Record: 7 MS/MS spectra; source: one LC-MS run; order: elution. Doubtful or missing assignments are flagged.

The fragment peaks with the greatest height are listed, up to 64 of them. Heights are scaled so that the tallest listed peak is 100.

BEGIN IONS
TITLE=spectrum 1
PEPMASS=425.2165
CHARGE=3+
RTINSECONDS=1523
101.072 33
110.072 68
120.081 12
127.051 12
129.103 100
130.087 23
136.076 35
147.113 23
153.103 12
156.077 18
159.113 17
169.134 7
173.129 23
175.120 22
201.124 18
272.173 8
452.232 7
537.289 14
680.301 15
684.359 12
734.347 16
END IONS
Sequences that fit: no reliable match
Observed mass: 1272.628 Da

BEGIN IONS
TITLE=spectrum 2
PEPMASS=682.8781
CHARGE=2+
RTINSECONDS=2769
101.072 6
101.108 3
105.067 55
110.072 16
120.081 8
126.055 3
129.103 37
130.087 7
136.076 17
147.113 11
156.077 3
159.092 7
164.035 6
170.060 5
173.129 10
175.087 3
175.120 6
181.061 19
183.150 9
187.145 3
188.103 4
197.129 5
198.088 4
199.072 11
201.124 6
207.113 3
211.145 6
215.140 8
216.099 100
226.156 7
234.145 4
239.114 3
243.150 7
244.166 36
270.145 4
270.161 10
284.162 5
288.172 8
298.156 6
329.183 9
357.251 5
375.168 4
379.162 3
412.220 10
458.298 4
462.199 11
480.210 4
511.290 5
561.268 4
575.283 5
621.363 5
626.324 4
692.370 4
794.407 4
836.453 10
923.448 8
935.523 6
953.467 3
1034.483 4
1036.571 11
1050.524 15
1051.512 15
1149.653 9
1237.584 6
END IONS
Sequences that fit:
1) SQLTVSQYTLPK (prob. 0.99)
Observed mass: 1363.742 Da
Peak labels:
101.072 imm. Q
101.108 imm. K
129.103 y1-H2O
130.087 y1-NH3
136.076 imm. Y
147.113 y1
173.129 internal TV-CO
183.150 internal LP-CO
187.145 internal LT-CO
188.103 a2
197.129 internal LT-H2O
198.088 b2-H2O
199.072 b2-NH3
201.124 internal TV
211.145 internal LP
215.140 internal LT
216.099 b2
226.156 y2-H2O
244.166 y2
329.183 b3
357.251 y3
379.162 internal SQY
412.220 b4-H2O
458.298 y4
480.210 internal SQYT
511.290 b5-H2O
621.363 y5
836.453 y7
935.523 y8
1036.571 y9
1149.653 y10
Likely also present: KWQEEVEVYR [z=2] - y1 175.120, y6 794.407, y7 923.448, y8 1051.512, y9 1237.584

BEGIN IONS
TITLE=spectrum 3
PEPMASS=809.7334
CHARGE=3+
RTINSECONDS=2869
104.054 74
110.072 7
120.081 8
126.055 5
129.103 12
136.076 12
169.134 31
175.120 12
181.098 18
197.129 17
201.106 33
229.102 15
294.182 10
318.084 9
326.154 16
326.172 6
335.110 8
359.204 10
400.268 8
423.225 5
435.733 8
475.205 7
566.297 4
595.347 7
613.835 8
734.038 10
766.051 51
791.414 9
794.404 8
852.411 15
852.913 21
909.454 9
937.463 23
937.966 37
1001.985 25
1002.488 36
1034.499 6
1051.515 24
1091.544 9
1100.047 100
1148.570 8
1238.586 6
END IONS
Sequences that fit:
1) MPPVEGIC[+57.0215]TSESLGVGPGGSRPSR (prob. 0.90)
Observed mass: 2426.178 Da
Peak labels:
104.054 imm. M
169.134 internal PV-CO
175.120 y1
197.129 internal PV
201.106 a2
229.102 b2
294.182 internal PPV
326.154 b3
326.172 internal PVE
359.204 y3
423.225 internal PPVE
435.733 y9 2+
613.835 y13 2+
766.051 y23 3+
852.411 y17 2+
852.913 y17 2+ M+1
937.463 y19 2+
937.966 y19 2+ M+1
1001.985 y20 2+
1002.488 y20 2+ M+1
1051.515 y21 2+
1100.047 y22 2+
1148.570 y23 2+

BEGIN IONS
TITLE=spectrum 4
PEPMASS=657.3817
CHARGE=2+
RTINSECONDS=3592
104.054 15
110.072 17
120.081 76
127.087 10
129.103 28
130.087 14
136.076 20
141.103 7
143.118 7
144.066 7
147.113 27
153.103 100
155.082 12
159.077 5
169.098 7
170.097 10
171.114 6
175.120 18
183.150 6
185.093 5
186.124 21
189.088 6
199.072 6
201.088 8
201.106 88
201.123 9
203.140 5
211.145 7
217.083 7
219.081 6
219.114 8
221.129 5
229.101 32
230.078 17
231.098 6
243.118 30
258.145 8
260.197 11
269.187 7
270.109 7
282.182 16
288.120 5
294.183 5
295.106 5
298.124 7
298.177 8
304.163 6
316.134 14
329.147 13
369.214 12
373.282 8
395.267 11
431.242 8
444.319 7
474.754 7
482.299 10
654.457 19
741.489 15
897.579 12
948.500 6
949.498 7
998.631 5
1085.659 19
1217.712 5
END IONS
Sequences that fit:
1) PMSTGVSPLALIK (prob. 0.90)
Observed mass: 1312.749 Da
Peak labels:
104.054 imm. M
129.103 y1-H2O
130.087 y1-NH3
147.113 y1
201.106 a2
229.101 b2
258.145 internal TGV
260.197 y2
282.182 internal PLA
298.124 b3-H2O
298.177 internal SPL
316.134 b3
369.214 internal SPLA
373.282 y3
395.267 internal PLAL
444.319 y4
654.457 y6
741.489 y7
897.579 y9
998.631 y10
1085.659 y11

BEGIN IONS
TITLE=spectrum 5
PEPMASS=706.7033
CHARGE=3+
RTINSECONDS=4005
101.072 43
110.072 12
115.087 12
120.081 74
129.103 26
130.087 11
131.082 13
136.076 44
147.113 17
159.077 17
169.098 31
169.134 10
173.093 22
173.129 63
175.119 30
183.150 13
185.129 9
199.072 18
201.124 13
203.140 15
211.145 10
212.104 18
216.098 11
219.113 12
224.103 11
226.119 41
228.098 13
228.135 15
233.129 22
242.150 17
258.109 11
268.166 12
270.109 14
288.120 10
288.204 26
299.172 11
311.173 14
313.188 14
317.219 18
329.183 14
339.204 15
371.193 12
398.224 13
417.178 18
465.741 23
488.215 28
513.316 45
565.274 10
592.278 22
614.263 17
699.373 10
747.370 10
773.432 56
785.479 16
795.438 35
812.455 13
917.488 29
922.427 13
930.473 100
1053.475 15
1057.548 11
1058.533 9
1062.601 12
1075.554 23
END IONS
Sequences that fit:
1) ESAFALQVQTIPQIC[+57.0215]DGLK (prob. 0.90)
Observed mass: 2117.088 Da
Peak labels:
101.072 imm. Q
120.081 imm. F
129.103 y1-H2O
130.087 y1-NH3
147.113 y1
199.072 b2-H2O
270.109 b3-H2O
288.120 b3
311.173 internal VQT-H2O
313.188 internal ALQ
317.219 y3
329.183 internal VQT
339.204 internal IPQ
417.178 b4-H2O
465.741 y8 2+
488.215 b5-H2O
592.278 y5
614.263 internal PQIC[+57.0215]D
747.370 b7
930.473 y8
1075.554 b10

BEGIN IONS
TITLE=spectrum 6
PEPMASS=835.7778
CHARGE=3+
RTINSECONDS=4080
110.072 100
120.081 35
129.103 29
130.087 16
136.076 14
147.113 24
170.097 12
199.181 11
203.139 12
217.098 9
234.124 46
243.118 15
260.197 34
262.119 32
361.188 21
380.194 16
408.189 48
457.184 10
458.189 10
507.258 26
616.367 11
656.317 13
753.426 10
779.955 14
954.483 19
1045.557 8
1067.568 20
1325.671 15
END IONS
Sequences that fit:
1) NFVASHIANILNSEELHIQDLK (prob. 0.90)
Observed mass: 2504.312 Da
Peak labels:
110.072 imm. H
120.081 imm. F
129.103 y1-H2O
130.087 y1-NH3
147.113 y1
234.124 a2
260.197 y2
262.119 b2
361.188 b3
380.194 internal ELH
616.367 y5
656.317 b6
753.426 y6
954.483 b9
1067.568 b10
1325.671 y11

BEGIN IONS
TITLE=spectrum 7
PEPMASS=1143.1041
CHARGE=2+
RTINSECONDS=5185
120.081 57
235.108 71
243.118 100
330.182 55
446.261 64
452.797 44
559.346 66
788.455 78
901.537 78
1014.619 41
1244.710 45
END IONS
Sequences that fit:
1) FSISSNYELETILTQLGIEK (prob. 0.90)
Observed mass: 2284.194 Da
Peak labels:
120.081 imm. F
235.108 b2
330.182 b3-H2O
446.261 y4
559.346 y5
788.455 y7
901.537 y8
1014.619 y9
1244.710 y11

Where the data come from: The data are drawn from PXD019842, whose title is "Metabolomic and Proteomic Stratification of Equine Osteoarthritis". Source species: Equus caballus. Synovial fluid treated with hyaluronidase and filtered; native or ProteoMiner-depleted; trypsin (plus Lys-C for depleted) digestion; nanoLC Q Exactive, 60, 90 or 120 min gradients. Experimental condition: material: synovial fluid; extract: ProteoMiner depleted. Peptides were generated by digestion with trypsin. Acquisition was done on Q Exactive.